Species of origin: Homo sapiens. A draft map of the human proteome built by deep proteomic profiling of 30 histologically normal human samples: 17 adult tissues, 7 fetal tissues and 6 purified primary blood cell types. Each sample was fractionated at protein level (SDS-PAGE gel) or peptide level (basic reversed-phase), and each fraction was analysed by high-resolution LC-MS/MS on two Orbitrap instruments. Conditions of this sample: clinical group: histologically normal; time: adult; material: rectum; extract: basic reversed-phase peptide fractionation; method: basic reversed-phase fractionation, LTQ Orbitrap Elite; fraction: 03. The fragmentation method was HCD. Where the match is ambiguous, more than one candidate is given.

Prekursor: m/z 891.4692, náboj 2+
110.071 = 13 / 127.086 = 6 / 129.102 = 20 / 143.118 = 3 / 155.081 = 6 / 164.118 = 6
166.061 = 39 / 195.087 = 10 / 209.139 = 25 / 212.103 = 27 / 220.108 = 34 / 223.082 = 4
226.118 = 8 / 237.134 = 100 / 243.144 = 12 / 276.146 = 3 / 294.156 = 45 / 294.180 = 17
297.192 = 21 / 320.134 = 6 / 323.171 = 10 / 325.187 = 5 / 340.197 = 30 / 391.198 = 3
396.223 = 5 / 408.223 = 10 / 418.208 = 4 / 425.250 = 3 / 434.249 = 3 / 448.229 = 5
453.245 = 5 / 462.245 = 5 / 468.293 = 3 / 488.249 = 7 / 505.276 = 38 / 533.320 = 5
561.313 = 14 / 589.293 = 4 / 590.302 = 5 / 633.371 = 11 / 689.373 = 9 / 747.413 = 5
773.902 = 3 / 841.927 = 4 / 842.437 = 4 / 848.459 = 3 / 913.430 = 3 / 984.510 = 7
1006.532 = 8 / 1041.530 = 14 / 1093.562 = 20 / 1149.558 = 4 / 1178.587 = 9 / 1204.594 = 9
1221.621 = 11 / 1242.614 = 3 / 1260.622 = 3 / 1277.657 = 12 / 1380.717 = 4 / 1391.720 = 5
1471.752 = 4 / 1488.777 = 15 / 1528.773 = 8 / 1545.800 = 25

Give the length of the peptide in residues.
17 amino acid residues.

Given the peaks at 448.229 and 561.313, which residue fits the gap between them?
Subtraction gives 113.084, which matches the residue mass of leucine or isoleucine (L/I) (113.084).

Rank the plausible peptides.
  VHGPGIQSGTTNKPNKF [0.99]

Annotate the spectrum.
294.180 -> y2; 408.223 -> y3; 505.276 -> y4; 633.371 -> y5; 747.413 -> y6; 848.459 -> y7; 1006.532 -> y9; 1093.562 -> y10; 1221.621 -> y11; 1391.720 -> y13; 1545.800 -> y15; 841.927 -> y16^2+; 237.134 -> b2; 294.156 -> b3; 448.229 -> b5; 561.313 -> b6; 689.373 -> b7; 1149.558 -> b12; 1277.657 -> b13; 391.198 -> y3-17; 488.249 -> y4-17; 1204.594 -> y11-17; 1528.773 -> y15-17; 276.146 -> b3-18; 1260.622 -> b13-17; 209.139 -> a2; 533.320 -> a6; 127.086 -> int(GP-28); 155.081 -> int(GP); 195.087 -> int(HG); 212.103 -> int(PN); 243.144 -> int(NK); 325.187 -> int(GPGI); 340.197 -> int(NKP); 396.223 -> int(PGIQ); 468.293 -> int(KPNK); 110.071 -> imm. H; 842.437 -> y16^2+ isotope

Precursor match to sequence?
The deviation from the calculated m/z of 891.4683 is +1.0 ppm.

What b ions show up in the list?
b2, b3, b5, b6, b7, b12 and b13.

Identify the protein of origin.
Filamin-A (FLNA, P21333), residues 1360 to 1376.

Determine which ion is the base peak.
m/z 237.134 = b2; the first 2 residues (VH), charge 1+.